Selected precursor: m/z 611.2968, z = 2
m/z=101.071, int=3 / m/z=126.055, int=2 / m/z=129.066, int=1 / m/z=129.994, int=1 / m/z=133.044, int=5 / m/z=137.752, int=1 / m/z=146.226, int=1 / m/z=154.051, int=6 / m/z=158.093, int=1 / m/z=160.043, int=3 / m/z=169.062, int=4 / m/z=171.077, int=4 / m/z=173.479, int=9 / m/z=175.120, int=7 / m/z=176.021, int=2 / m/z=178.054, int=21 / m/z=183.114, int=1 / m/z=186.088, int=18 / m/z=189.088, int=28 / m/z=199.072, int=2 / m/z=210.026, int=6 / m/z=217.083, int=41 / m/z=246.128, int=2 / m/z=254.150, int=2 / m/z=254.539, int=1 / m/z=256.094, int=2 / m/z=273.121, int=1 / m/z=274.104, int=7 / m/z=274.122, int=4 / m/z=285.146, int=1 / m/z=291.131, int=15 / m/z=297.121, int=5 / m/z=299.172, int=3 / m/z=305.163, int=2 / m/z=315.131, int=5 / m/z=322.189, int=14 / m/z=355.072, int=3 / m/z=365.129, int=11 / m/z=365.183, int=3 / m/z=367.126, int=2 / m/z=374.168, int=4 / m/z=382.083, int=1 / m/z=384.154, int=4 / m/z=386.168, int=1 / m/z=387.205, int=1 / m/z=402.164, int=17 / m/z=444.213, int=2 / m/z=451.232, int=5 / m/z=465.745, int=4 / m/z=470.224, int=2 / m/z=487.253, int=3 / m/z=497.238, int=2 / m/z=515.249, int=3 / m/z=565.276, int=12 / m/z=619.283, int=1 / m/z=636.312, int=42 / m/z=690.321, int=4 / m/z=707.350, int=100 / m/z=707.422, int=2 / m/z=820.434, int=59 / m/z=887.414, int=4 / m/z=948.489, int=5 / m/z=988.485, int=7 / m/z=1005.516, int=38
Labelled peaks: 175.120 y1, 322.189 y2, 451.232 y3, 565.276 y4, 636.312 y5, 707.350 y6, 820.434 y7, 948.489 y8, 1005.516 y9, 217.083 b2, 274.104 b3, 402.164 b4, 515.249 b5, 158.093 y1-NH3, 305.163 y2-NH3, 619.283 y5-NH3, 690.321 y6-NH3, 465.745 y8-H2O^2, 988.485 y9-NH3, 199.072 b2-H2O, 256.094 b3-H2O, 384.154 b4-H2O, 497.238 b5-H2O, 189.088 a2, 374.168 a4, 487.253 a5, 186.088 internal GQ, 297.121 internal EGQ-H2O, 299.172 internal GQI, 315.131 internal EGQ, 386.168 internal AANE, 101.071 imm. Q
Rank 1: SEGQIAANEFR
P(correct): 0.99
Modified residues: none
Molecular formula: C51H80N16O19
Mass error: +0.4 ppm
Bond coverage: 9 of 10
Protein match: Small ribosomal subunit protein bS1 (rpsA, Q726F8)
Position in protein: 60-70
Taxon: Nitratidesulfovibrio vulgaris
Order not shown by the fragments: S1-E2

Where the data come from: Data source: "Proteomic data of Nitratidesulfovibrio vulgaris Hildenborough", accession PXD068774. The origin of the sample is Nitratidesulfovibrio vulgaris str. Hildenborough. Digested with trypsin. Instrument and fragmentation method: Orbitrap Fusion, HCD.